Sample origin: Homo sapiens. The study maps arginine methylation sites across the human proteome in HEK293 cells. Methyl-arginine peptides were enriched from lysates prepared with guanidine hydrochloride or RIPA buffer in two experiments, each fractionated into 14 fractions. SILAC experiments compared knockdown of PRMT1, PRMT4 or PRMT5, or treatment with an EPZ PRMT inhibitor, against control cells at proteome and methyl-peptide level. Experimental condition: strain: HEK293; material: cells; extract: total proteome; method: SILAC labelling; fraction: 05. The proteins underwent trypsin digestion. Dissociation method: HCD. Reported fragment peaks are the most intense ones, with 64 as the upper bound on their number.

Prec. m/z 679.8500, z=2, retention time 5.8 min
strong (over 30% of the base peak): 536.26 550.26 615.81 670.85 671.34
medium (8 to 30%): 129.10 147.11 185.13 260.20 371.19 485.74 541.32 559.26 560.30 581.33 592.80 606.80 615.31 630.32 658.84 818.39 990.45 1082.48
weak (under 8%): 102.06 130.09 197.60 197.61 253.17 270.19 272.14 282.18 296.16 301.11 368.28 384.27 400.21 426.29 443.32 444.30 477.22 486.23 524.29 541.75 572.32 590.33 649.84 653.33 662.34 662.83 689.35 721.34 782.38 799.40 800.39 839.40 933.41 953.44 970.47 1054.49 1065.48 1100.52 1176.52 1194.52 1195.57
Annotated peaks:
147.11,y1
260.20,y2
560.30,y5
689.35,y6
818.39,y7
933.41,y8
270.19,b2
426.29,b3
541.32,b4
799.40,b6
400.21,b6^2
970.47,b8
485.74,b8^2
550.26,b9^2
606.80,b10^2
129.10,y1-18
130.09,y1-17
536.26,y9-18^2
253.17,b2-17
524.29,b4-17
653.33,b5-17
782.38,b6-17
839.40,b7-17
953.44,b8-17
477.22,b8-17^2
1082.48,b9-17
541.75,b9-17^2
1195.57,b10-17
670.85,precursor-18^2
671.34,precursor-17^2
272.14,internal RD
301.11,internal EGN
102.06,imm. E
Candidates:
1. IRRDEEGNEIK (fairly confident)
Calculated mass: 1357.6950 Da
Precursor mass error: -7.0 ppm
Share of listed intensity explained: 61%
Bond coverage: 8 of 10
From protein: RNA polymerase-associated protein LEO1 (LEO1, Q8WVC0)
Protein positions: 424-434
Measured neutral mass: 1357.685 Da
Residues whose order the peaks leave open: I1-R2, G7-N8